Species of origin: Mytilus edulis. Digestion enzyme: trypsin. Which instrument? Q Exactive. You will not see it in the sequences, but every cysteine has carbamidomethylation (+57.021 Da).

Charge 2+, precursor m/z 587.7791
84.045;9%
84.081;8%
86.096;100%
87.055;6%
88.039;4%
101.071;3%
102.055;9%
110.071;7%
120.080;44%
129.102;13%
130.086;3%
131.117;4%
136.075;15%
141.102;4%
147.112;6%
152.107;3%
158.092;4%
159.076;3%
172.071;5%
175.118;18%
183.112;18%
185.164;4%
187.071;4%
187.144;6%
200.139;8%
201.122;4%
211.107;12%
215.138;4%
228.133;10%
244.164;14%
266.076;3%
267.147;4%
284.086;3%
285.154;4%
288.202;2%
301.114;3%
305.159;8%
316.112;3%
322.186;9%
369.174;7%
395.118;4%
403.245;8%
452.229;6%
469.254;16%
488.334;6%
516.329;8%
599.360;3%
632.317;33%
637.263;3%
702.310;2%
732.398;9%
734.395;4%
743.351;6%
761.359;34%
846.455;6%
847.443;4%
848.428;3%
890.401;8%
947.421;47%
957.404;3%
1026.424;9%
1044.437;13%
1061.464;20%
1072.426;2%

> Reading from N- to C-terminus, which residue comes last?
R (arginine).

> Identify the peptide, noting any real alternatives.
LNGEEYFFR
Assignment confidence: 0.99

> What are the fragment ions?
175.118: y1, 322.186: y2, 469.254: y3, 632.317: y4, 761.359: y5, 890.401: y6, 947.421: y7, 1061.464: y8, 228.133: b2, 285.154: b3, 158.092: y1-17, 305.159: y2-17, 452.229: y3-17, 743.351: y5-18, 1044.437: y8-17, 211.107: b2-17, 267.147: b3-18, 200.139: a2, 159.076: int. GE-28, 172.071: int. NG, 187.071: int. GE, 301.114: int. NGE, 316.112: int. GEE, 84.045: E-18 immonium, 86.096: L/I immonium, 87.055: N immonium, 102.055: E immonium, 120.080: F immonium, 136.075: Y immonium
Further peaks fit a co-eluting peptide: RVFITDNFEDMM(ox)PK/3 at m/z 586.94, with 147.112: y1, 244.164: y2, 403.245: b3, 516.329: b4, 637.263: y5, 732.398: b6